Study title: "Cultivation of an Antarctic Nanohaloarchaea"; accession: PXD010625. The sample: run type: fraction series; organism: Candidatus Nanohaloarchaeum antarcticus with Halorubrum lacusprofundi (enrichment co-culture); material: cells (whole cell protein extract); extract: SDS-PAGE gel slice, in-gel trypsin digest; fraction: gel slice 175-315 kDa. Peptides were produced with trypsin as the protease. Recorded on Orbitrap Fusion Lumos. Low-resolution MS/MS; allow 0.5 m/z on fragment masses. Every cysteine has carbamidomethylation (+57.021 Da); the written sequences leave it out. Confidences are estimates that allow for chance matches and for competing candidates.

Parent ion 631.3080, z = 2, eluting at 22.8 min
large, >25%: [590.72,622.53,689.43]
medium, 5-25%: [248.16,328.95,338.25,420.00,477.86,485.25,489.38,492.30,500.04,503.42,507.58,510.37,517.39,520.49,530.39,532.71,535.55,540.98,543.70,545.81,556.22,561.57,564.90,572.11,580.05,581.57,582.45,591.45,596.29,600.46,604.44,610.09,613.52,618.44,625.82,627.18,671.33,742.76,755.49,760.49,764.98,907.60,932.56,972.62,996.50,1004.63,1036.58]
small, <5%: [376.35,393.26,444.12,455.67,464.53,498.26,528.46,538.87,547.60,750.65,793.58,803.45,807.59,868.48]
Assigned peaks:
- y2, 248.16
- b3-17, 338.25
- y3, 376.35
- b4-17, 485.25
- y4, 489.38
- b5-17, 556.22
- y5-18, 600.46
- y5, 618.44
- parent-18(2+), 622.53
- y6, 689.43
- y7, 760.49
- b8-18, 868.48
- y8, 907.60
- b9-18, 996.50
- y9, 1036.58
Candidates:
- QPEM[Oxidation]AAELQTK (0.99)
PTMs: oxidation on M4 | Formula: C52H88N14O20S | Calculated mass: 1260.6020 Da | Share of listed intensity explained: 40% | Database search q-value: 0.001